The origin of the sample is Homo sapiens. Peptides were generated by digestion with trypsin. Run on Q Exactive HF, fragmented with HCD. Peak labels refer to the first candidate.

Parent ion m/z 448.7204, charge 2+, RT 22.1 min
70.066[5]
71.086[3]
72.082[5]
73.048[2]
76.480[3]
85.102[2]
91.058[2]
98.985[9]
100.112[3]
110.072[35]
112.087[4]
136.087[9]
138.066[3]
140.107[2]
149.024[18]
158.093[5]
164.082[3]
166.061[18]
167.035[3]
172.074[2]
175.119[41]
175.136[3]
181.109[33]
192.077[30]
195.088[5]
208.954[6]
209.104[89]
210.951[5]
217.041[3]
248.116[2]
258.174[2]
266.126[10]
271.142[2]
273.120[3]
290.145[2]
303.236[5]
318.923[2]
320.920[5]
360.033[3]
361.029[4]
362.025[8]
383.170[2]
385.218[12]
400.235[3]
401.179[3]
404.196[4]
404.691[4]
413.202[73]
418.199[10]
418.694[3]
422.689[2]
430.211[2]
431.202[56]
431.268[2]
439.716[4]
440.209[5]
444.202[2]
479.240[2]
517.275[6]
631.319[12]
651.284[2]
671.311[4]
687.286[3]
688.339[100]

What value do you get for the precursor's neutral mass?
895.426 Da, the result of (m/z minus 1.00728) times 2.

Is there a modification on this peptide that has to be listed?
The answer is no.

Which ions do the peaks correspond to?
imm V (72.082) | imm H (110.072) | imm R-NH3 (112.087) | y1-NH3 (158.093) | y1 (175.119) | a2 (181.109) | internal HG (195.088) | b2 (209.104) | b3-H2O (248.116) | b3 (266.126) | internal GNV (271.142) | y2-NH3 (273.120) | y2 (290.145) | y3-NH3 (401.179) | y7-H2O^2+ (404.196) | y7-NH3^2+ (404.691) | y7^2+ (413.202) | p-H2O^2+ (439.716) | p-NH3^2+ (440.209) | b5 (479.240) | y4 (517.275) | y5 (631.319) | y6-NH3 (671.311) | y6 (688.339)

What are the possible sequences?
AHGNVQDR
Estimated confidence: very strong, 99%
Close rivals: none close

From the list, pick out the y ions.
y1, y2, y4, y5, y6 and y7.

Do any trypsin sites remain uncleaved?
No missed cleavages.

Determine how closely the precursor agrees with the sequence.
Against the calculated m/z of 448.7203, the error is +0.2 ppm.